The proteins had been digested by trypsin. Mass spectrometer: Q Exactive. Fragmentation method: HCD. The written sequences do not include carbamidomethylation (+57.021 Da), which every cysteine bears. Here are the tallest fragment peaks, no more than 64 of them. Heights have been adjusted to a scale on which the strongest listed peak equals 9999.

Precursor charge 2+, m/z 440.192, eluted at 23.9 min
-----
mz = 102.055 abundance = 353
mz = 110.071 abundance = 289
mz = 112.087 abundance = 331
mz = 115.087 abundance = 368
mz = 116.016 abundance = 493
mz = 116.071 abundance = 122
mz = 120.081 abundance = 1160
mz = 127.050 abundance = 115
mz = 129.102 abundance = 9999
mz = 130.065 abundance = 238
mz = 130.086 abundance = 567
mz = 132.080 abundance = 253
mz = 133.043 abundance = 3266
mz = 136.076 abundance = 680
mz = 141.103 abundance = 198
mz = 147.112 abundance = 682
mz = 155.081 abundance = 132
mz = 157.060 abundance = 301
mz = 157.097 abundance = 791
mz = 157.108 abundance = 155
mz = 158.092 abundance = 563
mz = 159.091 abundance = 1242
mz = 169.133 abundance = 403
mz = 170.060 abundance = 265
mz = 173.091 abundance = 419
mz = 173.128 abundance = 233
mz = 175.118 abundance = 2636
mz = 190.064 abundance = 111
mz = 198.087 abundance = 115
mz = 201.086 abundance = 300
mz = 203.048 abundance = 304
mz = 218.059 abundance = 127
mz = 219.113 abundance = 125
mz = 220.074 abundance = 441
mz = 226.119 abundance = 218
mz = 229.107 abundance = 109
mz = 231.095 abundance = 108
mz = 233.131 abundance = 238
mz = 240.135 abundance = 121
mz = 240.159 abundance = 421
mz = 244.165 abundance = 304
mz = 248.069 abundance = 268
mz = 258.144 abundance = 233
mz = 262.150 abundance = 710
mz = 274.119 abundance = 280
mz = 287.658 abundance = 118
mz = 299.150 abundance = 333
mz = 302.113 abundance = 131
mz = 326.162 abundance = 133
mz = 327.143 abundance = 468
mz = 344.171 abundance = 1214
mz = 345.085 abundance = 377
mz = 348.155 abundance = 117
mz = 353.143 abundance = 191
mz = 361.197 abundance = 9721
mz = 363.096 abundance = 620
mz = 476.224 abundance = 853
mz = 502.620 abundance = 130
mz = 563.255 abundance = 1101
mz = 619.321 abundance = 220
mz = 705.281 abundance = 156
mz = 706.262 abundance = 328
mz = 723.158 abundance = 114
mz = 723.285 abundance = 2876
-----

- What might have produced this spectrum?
  1) GVCSDWR (0.99)

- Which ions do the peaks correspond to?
  a2 = 129.102, y2 = 361.197, C(cam) immonium = 133.043, y5 = 723.285, y1 = 175.118, W immonium = 159.091, y2-NH3 = 344.171, y4 = 563.255, y3 = 476.224, b2 = 157.097, int(CSD) = 363.096, y1-NH3 = 158.092, int(CS-CO) = 220.074, int(CSD-H2O) = 345.085, R-NH3 immonium = 112.087, y5-NH3 = 706.262, int(DW-CO) = 274.119, int(CS) = 248.069, y5-H2O++ = 353.143, y5-H2O = 705.281, y1-H2O = 157.108, int(DW) = 302.113

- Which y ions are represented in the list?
  y1, y2, y3, y4 and y5.

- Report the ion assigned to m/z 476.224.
  The peak at m/z 476.224 is y3: the last 3 residues (DWR), charge 1+.

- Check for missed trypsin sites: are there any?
  None.

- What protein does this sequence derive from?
  Mucin-5B (MUC5B, Q9HC84, Homo sapiens), residues 5342 to 5348.